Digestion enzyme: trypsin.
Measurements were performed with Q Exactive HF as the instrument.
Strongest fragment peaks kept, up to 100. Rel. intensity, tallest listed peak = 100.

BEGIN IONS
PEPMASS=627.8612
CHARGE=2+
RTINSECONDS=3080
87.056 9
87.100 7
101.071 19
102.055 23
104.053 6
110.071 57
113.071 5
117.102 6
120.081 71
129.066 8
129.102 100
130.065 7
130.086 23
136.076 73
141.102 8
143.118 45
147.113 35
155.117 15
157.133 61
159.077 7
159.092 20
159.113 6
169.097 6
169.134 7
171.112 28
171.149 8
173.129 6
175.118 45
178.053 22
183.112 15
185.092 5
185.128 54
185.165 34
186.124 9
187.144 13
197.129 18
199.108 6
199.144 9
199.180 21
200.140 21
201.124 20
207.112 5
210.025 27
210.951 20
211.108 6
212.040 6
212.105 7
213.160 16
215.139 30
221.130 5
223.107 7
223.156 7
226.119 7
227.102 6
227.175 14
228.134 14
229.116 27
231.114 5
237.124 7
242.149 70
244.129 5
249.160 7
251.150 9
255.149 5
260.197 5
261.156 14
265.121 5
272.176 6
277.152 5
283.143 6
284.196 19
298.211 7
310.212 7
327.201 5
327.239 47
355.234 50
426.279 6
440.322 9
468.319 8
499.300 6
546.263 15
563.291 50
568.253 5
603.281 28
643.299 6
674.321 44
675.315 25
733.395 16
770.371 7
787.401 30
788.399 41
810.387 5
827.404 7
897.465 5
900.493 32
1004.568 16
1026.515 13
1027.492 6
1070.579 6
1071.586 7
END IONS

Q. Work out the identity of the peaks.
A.
  147.113 y(1) +K
  261.156 y(2) +N
  546.263 y(5) +GNN
  603.281 y(6) +G
  674.321 y(7) +A
  787.401 y(8) +L
  900.493 y(9) +I
  1070.579 y(11) +GI
  185.128 b(2) +AL
  242.149 b(3) +G
  355.234 b(4) +I
  468.319 b(5) +I
  129.102 y(1)-18
  130.086 y(1)-17
  244.129 y(2)-17
  770.371 y(8)-17
  157.133 a(2)
  327.239 a(4)
  440.322 a(5)
  284.196 internal LGI
  298.211 internal ILA
  87.056 imm. N
  1071.586 y(11) iso1

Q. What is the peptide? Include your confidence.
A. ALGIILAGGNNNK - near certain, 99%